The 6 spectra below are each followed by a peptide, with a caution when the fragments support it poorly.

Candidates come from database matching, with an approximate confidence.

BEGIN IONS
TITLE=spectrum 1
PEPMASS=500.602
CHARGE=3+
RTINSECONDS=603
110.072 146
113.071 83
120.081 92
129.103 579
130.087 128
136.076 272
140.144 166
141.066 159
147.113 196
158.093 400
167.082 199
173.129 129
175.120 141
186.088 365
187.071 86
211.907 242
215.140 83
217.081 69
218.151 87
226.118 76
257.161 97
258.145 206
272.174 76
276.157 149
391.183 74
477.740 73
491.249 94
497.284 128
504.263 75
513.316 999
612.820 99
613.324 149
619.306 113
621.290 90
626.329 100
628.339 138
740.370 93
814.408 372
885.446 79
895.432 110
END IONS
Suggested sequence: [Delta:H(2)C(2)]-RGSIGENQIKDEK
Probability correct: 0.65
Observed mass: 1498.784 Da
Marked peaks:
147.113  y1
276.157  y2
391.183  y3
497.284  b5
626.329  b6
740.370  b7
612.820  b11²⁺
129.103  y1-H2O
130.087  y1-NH3
258.145  y2-H2O
613.324  b11²⁺ 13C

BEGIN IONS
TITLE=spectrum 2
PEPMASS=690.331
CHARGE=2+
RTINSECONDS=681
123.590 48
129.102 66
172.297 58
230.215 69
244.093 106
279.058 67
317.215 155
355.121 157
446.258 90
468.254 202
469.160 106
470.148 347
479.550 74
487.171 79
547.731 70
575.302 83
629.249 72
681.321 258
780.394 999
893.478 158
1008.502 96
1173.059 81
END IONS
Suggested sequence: QDQDLPNTPHSK
Probability correct: 0.90
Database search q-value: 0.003
Observed mass: 1378.647 Da
Marked peaks:
468.254  y4
780.394  y7
893.478  y8
1008.502  y9
244.093  b2
487.171  b4
129.102  y1-H2O
355.121  b3-NH3
469.160  b4-H2O
470.148  b4-NH3
681.321  parent-H2O²⁺

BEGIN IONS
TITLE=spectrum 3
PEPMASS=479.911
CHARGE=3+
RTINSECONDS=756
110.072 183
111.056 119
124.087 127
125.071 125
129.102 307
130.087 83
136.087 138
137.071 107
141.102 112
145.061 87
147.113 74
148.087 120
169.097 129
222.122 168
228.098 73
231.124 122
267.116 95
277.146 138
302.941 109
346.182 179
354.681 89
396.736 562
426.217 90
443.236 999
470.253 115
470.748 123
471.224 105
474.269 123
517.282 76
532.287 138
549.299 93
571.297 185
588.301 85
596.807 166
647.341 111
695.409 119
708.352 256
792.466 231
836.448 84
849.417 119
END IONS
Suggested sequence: GSTENIKHQPGGGR
Probability correct: 0.99
Observed mass: 1436.711 Da
Marked peaks:
346.182  y4
443.236  y5
222.122  y5²⁺
571.297  y6
708.352  y7
354.681  y7²⁺
836.448  y8
532.287  y10²⁺
596.807  y11²⁺
647.341  y12²⁺
145.061  b2
588.301  y11-NH3²⁺
228.098  b3-H2O
849.417  b8-H2O
110.072  Imm-H

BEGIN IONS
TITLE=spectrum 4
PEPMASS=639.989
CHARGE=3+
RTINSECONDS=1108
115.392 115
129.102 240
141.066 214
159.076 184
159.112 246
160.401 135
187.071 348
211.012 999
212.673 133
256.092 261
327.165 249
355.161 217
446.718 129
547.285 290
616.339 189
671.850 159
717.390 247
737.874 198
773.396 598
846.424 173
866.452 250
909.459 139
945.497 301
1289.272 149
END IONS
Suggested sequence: ADSVAN[Deamidated]QGTKVEGITNQGK
Probability correct: 0.65
Alternatives: ADSVANQ[Deamidated]GTKVEGITNQGK, 0.25
Positional isomers that this scan does not fully resolve.
Observed mass: 1916.945 Da
Marked peaks (first sequence):
547.285  y5
717.390  y7
846.424  y8
945.497  y9
616.339  y12²⁺
737.874  y14²⁺
773.396  y15²⁺
866.452  y17²⁺
187.071  b2
129.102  y1-H2O
671.850  y13-NH3²⁺
256.092  b3-H2O
355.161  b4-H2O
159.076  a2

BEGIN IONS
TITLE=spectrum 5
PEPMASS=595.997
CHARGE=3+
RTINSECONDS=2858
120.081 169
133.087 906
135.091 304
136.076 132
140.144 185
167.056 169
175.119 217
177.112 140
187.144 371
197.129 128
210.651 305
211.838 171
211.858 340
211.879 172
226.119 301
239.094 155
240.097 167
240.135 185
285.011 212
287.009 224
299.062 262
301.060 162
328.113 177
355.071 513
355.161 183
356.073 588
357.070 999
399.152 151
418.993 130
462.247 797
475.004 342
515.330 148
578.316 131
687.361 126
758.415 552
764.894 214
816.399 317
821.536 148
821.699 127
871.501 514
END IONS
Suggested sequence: [Delta:H(2)C(2)]-HQGLPQEVLNENLLR
Probability correct: 0.85
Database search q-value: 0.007
Observed mass: 1784.969 Da
Marked peaks:
175.119  y1
515.330  y4
758.415  y6
871.501  y7
462.247  b4
687.361  b6
816.399  b7
355.161  int(PQE)

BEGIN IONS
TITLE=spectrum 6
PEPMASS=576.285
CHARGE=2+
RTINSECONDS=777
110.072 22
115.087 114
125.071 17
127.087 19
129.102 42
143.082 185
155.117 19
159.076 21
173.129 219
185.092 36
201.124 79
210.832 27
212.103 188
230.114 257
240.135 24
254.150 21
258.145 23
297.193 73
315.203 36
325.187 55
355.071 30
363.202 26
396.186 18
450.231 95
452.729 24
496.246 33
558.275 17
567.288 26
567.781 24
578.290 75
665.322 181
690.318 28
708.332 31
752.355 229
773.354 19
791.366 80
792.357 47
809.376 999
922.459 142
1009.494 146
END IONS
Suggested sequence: AASLGSSQSSRT
Probability correct: 0.99
Observed mass: 1150.555 Da
Marked peaks:
363.202  y3
450.231  y4
578.290  y5
665.322  y6
752.355  y7
809.376  y8
922.459  y9
1009.494  y10
143.082  b2
230.114  b3
791.366  y8-H2O
792.357  y8-NH3
396.186  y8-H2O²⁺
452.729  y9-H2O²⁺
496.246  y10-H2O²⁺
125.071  b2-H2O
212.103  b3-H2O
325.187  b4-H2O
115.087  a2
159.076  int(AS)
173.129  int(SL-CO)
201.124  int(SL)
240.135  int(SLG-H2O)
258.145  int(SLG)

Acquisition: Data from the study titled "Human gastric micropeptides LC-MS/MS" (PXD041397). Organism of origin: Homo sapiens. Digestion: trypsin. Acquired on Orbitrap Fusion Lumos.